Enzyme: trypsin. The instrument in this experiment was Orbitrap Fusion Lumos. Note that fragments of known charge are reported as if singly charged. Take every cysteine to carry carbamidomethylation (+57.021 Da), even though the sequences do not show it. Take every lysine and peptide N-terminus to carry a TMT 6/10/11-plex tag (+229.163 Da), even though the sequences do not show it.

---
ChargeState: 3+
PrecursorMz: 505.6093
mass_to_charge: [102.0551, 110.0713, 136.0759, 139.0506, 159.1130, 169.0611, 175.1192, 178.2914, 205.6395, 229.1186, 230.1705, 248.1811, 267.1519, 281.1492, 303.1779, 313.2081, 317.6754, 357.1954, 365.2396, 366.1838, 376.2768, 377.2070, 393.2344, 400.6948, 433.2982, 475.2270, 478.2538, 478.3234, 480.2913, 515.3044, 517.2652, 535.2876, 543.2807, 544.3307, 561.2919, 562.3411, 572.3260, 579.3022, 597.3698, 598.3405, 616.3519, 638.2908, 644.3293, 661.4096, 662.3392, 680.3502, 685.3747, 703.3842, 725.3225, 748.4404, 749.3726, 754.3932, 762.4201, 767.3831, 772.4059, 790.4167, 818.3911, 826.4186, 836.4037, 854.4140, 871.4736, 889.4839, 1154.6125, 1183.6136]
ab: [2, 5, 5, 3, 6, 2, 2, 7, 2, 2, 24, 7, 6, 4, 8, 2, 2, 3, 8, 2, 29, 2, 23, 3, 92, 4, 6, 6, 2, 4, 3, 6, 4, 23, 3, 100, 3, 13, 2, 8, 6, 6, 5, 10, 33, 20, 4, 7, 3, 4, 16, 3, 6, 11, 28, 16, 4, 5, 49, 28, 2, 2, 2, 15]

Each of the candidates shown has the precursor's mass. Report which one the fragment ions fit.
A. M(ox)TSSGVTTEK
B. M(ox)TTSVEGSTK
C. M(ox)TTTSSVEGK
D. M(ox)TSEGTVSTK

M(ox)TTTSSVEGK, option C.

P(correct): 99%
Interpreted peaks: [(102.0551, "imm. E"), (229.1186, "int. VE"), (230.1705, "cleaved tag"), (376.2768, "y1+"), (377.2070, "b1+"), (433.2982, "y2+"), (478.2538, "b2+"), (515.3044, "b3-CH4SO+"), (544.3307, "y3-H2O+"), (561.2919, "b3-H2O+"), (562.3411, "y3+"), (579.3022, "b3+"), (616.3519, "b4-CH4SO+"), (661.4096, "y4+"), (662.3392, "b4-H2O+"), (680.3502, "b4+"), (703.3842, "b5-CH4SO+"), (748.4404, "y5+"), (749.3726, "b5-H2O+"), (767.3831, "b5+"), (790.4167, "b6-CH4SO+"), (826.4186, "a6+"), (836.4037, "b6-H2O+"), (854.4140, "b6+"), (889.4839, "b7-CH4SO+")]